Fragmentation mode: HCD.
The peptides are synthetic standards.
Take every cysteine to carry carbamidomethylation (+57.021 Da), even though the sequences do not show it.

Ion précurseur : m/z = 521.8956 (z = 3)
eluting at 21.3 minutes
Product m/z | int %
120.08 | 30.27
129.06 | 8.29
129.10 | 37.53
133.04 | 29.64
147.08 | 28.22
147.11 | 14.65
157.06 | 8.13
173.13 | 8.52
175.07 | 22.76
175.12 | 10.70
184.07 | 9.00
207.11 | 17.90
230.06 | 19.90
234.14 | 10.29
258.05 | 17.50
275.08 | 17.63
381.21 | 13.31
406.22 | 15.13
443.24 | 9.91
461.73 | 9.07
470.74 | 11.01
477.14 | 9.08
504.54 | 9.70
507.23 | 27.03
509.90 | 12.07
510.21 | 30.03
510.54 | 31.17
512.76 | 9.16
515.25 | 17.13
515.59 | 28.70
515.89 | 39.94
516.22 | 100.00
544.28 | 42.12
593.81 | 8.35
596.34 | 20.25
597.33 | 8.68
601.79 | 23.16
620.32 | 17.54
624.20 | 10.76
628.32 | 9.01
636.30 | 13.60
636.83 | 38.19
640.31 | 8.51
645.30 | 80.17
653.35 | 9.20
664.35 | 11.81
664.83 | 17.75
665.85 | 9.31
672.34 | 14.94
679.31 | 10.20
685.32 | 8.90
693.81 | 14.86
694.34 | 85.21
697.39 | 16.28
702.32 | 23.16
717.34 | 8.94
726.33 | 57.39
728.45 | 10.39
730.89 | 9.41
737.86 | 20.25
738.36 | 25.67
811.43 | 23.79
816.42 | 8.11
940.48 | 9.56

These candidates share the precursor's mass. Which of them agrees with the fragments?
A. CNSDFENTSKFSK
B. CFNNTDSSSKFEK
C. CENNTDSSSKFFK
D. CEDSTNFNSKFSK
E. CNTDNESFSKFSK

Answer: A, CNSDFENTSKFSK.

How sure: 99%
Explained peaks: 120.08 -> imm F, 129.10 -> y1-H2O, 133.04 -> a1, 147.11 -> y1, 234.14 -> y2, 258.05 -> b2-NH3, 275.08 -> b2, 381.21 -> y3, 406.22 -> y7++, 461.73 -> y8-H2O++, 470.74 -> y8++, 477.14 -> b4, 515.89 -> p-H2O+++, 516.22 -> p-NH3+++, 544.28 -> y9++, 596.34 -> y5, 601.79 -> y10++, 624.20 -> b5, 636.30 -> y11-H2O++, 645.30 -> y11++, 693.81 -> y12-NH3++, 697.39 -> y6, 702.32 -> y12++, 811.43 -> y7, 940.48 -> y8